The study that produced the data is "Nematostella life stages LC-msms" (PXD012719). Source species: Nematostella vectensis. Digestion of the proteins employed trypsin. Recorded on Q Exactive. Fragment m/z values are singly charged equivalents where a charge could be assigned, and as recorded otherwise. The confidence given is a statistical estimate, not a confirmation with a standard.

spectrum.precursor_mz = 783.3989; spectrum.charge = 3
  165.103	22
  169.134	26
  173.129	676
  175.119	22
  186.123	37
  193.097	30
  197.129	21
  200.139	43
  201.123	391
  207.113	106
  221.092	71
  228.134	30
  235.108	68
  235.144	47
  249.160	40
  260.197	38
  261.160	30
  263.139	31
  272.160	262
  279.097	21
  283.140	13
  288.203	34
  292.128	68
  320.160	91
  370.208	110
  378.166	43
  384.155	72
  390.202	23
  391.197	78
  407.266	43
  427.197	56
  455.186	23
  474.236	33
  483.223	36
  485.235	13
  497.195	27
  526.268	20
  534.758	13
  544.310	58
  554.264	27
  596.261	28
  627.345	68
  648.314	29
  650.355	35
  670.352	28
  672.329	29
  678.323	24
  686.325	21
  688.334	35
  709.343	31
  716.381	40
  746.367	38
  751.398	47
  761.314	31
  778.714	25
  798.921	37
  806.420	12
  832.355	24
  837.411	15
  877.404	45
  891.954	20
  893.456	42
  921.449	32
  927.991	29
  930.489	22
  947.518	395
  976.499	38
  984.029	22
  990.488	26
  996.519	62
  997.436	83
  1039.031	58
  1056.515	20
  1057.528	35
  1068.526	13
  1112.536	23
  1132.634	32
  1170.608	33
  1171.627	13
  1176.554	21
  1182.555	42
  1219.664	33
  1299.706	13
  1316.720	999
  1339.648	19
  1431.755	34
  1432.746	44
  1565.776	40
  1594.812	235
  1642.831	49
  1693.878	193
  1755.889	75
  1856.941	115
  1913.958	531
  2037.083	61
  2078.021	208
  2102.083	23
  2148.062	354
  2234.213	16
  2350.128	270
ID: SIAYGYVYDPSGKPVTNEFIK (prob. 99%)
PTMs: none
Calculated monoisotopic mass: 2347.1736 Da
Share of listed intensity explained: 69%
Cleavages seen: 15 of 20
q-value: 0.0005
Precursor neutral mass: 2347.175 Da
Residues the ladder does not order: S1-I2, G12-K13, P14-V15, N17-E18, I20-K21
Assignments: int PV-28 (169.134); a2 (173.129); int GK (186.123); int YG-28 (193.097); int PV (197.129); b2 (201.123); int AY-28 (207.113); int YG (221.092); int AY (235.108); int YV-28 (235.144); y2 (260.197); int FI (261.160); int YV (263.139); b3 (272.160); int YD (279.097); int AYG (292.128); int GYV (320.160); int PSGK (370.208); int VYD (378.166); int YGY (384.155); int EFI (390.202); y3 (407.266); b5-18 (474.236); int YGYV (483.223); y5 (650.355); int PVTNEF (688.334); y13^2 (716.381); y6 (751.398); y8-17 (930.489); y8 (947.518); y10 (1132.634); y11 (1219.664); y12 (1316.720); y13 (1431.755); y14 (1594.812); y15 (1693.878); y16 (1856.941); y17 (1913.958); y19 (2148.062)